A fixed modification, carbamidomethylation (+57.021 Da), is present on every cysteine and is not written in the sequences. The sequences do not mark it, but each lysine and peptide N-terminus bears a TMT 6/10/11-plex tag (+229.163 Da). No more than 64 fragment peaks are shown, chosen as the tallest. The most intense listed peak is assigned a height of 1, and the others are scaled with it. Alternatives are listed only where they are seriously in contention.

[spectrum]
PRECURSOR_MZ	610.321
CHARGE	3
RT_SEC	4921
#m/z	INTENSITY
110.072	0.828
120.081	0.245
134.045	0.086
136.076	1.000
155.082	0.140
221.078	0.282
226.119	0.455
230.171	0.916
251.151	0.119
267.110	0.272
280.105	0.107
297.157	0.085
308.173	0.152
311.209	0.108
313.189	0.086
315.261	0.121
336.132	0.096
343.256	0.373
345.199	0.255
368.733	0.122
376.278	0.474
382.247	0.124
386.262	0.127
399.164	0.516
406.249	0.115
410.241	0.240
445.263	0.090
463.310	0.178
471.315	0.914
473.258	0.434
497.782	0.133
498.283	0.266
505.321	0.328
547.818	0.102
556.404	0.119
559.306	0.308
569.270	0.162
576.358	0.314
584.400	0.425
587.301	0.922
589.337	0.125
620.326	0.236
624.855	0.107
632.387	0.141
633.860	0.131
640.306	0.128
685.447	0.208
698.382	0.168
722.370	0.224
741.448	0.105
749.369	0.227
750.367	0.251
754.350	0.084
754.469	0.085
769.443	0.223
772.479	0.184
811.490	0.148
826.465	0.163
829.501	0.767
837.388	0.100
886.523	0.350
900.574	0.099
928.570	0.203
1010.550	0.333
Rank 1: LQLTSGVM(ox)NAGLHEN (confidence 99%)
Mods: oxidation on M8
Molecular formula: C74[13C]4H130N21[15N]O26S
Calculated mass: 1827.9352 Da
Cleavages seen: 11 of 14
From protein: Glycolate oxidase iron-sulfur subunit (Dhaf_4517, B8FWM0)
Protein's organism: Desulfitobacterium hafniense
Measured neutral mass: 1827.941 Da
Order taken from the database: G11-L12, H13-N15
Peak identities:
  110.072 imm(H)
  230.171 intact tag
  308.173 int. GLH
  315.261 a1
  343.256 b1
  399.164 y3
  471.315 b2
  556.404 a3
  569.270 y5
  584.400 b3
  640.306 y6
  685.447 b4
  754.350 y7
  754.469 b5-H2O
  772.479 b5
  811.490 b6-H2O
  829.501 b6
  837.388 y8-CH4SO
  900.574 a7
  928.570 b7

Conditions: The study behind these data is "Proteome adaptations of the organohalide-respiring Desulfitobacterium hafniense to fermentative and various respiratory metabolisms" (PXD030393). The sample originates from Desulfitobacterium hafniense DCB-2. The sample: strain: DCB-2; material: cells; extract: OFF-Gel peptide fraction; fraction: 05. Digestion was done with trypsin. Setup: Orbitrap Fusion Lumos, HCD.